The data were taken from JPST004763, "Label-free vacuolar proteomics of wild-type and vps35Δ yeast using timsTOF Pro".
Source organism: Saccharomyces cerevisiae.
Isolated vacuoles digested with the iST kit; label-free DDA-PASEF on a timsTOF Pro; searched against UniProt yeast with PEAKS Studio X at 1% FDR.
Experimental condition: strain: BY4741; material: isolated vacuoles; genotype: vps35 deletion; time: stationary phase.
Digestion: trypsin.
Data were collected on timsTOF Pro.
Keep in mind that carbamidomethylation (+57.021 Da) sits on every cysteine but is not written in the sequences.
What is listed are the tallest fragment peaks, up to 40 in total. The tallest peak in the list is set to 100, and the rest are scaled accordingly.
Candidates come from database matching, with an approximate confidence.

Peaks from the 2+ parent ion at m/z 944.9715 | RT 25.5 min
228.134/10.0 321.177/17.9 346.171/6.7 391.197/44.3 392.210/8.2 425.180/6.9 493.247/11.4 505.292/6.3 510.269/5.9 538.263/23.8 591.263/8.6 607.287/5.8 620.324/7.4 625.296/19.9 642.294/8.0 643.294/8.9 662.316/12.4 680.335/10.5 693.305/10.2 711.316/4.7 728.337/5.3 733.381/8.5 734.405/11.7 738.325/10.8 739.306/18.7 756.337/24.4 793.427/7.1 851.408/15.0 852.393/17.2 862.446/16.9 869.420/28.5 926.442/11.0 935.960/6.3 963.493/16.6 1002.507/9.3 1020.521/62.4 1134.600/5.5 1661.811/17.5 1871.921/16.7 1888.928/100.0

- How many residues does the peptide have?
  Number of residues: 17.

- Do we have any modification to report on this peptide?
  No.

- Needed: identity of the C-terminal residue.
  It is lysine (K).

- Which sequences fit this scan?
  LNYFSMLGTELDLASSK (prob. 0.99)

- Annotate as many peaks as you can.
  y3 (321.177), y4 (392.210), y5 (505.292), y6 (620.324), y8 (862.446), y9 (963.493), y10 (1020.521), y15 (1661.811), b2 (228.134), b3 (391.197), b4 (538.263), b5 (625.296), b6 (756.337), b7 (869.420), b8 (926.442), y10-H2O (1002.507), b5-H2O (607.287), b6-H2O (738.325), b6-NH3 (739.306), b7-H2O (851.408), b7-NH3 (852.393), a4 (510.269), a6 (728.337), p-H2O^2+ (935.960), p (1888.928), NYF internal (425.180)